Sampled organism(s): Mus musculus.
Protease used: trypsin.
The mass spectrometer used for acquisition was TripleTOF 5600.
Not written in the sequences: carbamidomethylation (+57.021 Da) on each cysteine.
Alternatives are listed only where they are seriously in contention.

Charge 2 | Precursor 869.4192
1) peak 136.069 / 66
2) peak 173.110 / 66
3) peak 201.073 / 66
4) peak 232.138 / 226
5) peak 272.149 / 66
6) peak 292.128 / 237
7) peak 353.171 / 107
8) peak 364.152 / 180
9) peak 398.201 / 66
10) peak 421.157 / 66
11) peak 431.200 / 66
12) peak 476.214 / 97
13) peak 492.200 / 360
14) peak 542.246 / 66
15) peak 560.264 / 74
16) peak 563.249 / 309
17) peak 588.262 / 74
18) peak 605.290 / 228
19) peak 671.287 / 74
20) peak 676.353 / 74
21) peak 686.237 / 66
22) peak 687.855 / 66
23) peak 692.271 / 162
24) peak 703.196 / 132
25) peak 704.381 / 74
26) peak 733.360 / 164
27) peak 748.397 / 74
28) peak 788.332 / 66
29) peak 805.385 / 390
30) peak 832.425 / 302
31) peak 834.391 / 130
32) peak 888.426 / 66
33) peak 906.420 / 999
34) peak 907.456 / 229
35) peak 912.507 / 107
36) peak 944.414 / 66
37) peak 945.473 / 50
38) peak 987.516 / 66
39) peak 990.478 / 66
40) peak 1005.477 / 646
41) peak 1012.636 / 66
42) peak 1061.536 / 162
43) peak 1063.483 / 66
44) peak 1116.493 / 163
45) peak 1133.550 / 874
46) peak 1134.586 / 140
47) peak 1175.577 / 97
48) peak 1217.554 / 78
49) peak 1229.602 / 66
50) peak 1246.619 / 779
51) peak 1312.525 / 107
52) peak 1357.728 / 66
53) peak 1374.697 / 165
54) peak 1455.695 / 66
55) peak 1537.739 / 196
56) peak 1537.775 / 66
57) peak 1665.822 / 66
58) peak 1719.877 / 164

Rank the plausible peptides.
  AEYQLQVTLESEDGR | very strong, 99%

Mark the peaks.
232.138 → y2
292.128 → YQ internal
364.152 → b3
476.214 → y4
492.200 → b4
563.249 → y5
588.262 → b5-NH3
605.290 → b5
687.855 → y12^2
692.271 → y6
733.360 → b6
788.332 → y7-NH3
832.425 → b7
906.420 → y8
1005.477 → y9
1133.550 → y10
1175.577 → b10
1229.602 → y11-NH3
1246.619 → y11
1374.697 → y12
1537.739 → y13